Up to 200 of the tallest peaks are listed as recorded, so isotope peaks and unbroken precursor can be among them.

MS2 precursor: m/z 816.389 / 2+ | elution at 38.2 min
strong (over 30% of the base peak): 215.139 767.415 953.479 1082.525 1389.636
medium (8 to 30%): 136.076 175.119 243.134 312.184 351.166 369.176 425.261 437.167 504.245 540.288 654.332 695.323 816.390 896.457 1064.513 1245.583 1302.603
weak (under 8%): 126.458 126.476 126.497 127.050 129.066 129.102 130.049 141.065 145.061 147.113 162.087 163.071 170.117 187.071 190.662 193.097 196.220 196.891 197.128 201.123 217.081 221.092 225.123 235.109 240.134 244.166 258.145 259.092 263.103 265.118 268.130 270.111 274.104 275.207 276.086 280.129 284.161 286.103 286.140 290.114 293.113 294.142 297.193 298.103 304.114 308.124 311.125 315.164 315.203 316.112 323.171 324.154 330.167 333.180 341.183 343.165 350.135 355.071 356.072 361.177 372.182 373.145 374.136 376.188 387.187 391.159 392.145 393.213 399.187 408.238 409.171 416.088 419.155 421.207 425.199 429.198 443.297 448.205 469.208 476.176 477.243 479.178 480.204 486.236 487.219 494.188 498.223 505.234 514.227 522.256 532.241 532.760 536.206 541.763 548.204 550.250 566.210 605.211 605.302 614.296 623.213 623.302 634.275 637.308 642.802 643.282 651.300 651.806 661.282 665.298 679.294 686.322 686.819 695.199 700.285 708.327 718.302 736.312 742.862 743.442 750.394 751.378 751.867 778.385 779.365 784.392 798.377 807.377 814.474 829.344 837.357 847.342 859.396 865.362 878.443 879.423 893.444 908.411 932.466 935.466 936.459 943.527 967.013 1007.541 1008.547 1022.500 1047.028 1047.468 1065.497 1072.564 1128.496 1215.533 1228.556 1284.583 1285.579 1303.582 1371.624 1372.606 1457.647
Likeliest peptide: ELSGYEGEINDLHR - very high, 99%
Mods: none | Molecular formula: C69H106N20O26 | Explained intensity: 82% | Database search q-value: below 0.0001 | Source protein: Isoleucine--tRNA ligase, cytoplasmic (SMACR_07812, A0A8S8ZH26) | Position in protein: 485-498 | Neutral mass: 1630.763 Da | Order not shown by the fragments: L12-H13
Annotated peaks: 127.050 is int(SG-H2O); 136.076 is imm Y; 145.061 is int(SG); 175.119 is y1+; 187.071 is int(EG); 193.097 is int(GY-CO); 201.123 is int(LS); 215.139 is a2+; 221.092 is int(GY); 225.123 is b2-H2O+; 240.134 is int(LSG-H2O); 243.134 is b2+; 258.145 is int(LSG); 265.118 is int(YE-CO); 290.114 is int(SGY-H2O); 293.113 is int(YE); 298.103 is int(EGE-H2O); 308.124 is int(SGY); 316.112 is int(EGE); 330.167 is b3+; 350.135 is int(GYE); 369.176 is b4-H2O+; 387.187 is b4+; 408.238 is y3-NH3+; 421.207 is int(LSGY); 425.261 is y3+; 429.198 is int(EGEI); 437.167 is int(SGYE); 477.243 is y8++; 479.178 is int(YEGE); 522.256 is a5+; 532.241 is b5-H2O+; 532.760 is y9-H2O++; 540.288 is y4+; 541.763 is y9++; 550.250 is b5+; 614.296 is y10-H2O++; 623.302 is y10++; 637.308 is y5-NH3+; 642.802 is y11-H2O++; 651.300 is a6+; 651.806 is y11++; 654.332 is y5+; 661.282 is b6-H2O+; 679.294 is b6+; 686.322 is y12-H2O++; 686.819 is y12-H2O++ 13C; 695.323 is y12++; 718.302 is b7-H2O+; 736.312 is b7+; 742.862 is y13-H2O++; 750.394 is y6-NH3+; 751.867 is y13++; 767.415 is y6+; 807.377 is parent-H2O++; 816.390 is parent++; 837.357 is a8+; 847.342 is b8-H2O+; 865.362 is b8+; 878.443 is y7-H2O+; 879.423 is y7-NH3+; 896.457 is y7+; 935.466 is y8-H2O+; 936.459 is y8-NH3+; 953.479 is y8+; 1064.513 is y9-H2O+; 1065.497 is y9-NH3+; 1082.525 is y9+; 1228.556 is y10-NH3+; 1245.583 is y10+; 1302.603 is y11+; 1371.624 is y12-H2O+; 1372.606 is y12-NH3+; 1389.636 is y12+; 1457.647 is b13+

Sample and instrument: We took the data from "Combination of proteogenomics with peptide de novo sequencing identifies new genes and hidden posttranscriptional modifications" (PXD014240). The sample was sourced from Sordaria macrospora. enzyme=trypsin.